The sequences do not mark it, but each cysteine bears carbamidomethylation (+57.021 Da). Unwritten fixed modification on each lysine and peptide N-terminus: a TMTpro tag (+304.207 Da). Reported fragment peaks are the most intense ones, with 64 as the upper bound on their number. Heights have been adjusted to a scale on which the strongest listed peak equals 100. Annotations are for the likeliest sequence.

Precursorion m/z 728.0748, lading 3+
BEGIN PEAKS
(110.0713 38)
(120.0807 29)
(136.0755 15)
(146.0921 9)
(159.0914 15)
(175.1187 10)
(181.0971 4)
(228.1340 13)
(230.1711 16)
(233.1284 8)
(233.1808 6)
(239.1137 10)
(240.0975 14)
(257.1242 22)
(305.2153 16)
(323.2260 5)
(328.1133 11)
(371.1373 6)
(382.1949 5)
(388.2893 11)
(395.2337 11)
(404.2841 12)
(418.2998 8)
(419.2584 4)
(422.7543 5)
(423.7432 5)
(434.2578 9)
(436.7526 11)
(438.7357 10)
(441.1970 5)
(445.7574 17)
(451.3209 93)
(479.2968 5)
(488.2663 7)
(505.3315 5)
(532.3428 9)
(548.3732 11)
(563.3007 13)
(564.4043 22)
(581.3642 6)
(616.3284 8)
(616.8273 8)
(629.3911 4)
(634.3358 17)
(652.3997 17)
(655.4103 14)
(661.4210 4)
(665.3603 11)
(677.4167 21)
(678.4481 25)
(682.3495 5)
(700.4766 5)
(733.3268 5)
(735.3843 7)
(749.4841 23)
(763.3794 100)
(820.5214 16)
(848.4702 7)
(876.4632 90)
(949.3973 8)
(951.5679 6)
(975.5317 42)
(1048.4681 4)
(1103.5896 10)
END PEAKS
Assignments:
451.3209: y1 +K
564.4043: y2 +I
678.4481: y3 +N
749.4841: y4 +A
820.5214: y5 +A
951.5679: y6 +M
434.2578: b1 +E
563.3007: b2 +E
634.3358: b3 +A
763.3794: b4 +E
876.4632: b5 +L
975.5317: b6 +V
1103.5896: b7 +Q
661.4210: y3-NH3
616.3284: b3-H2O
735.3843: a4
848.4702: a5
228.1340: internal-VQ
257.1242: internal-QQ
305.2153: intact tag
Putative peptide: EEAELVQQMAANIK
Chance of being right: 0.99
Mods: only the fixed ones; Elemental formula: C82[13C]14H162N20[15N]4O30S; Calculated monoisotopic mass: 2181.1960 Da; Error: +3.0 ppm; Intensity explained: 55%; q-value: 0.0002; Organism: Homo sapiens; Observed mass: 2181.203 Da

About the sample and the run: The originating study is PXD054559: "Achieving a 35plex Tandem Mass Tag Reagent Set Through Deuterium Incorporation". Biological source: Homo sapiens. Conditions of this sample: material: cells. The peptides come from proteins digested with trypsin. Fragmentation by HCD.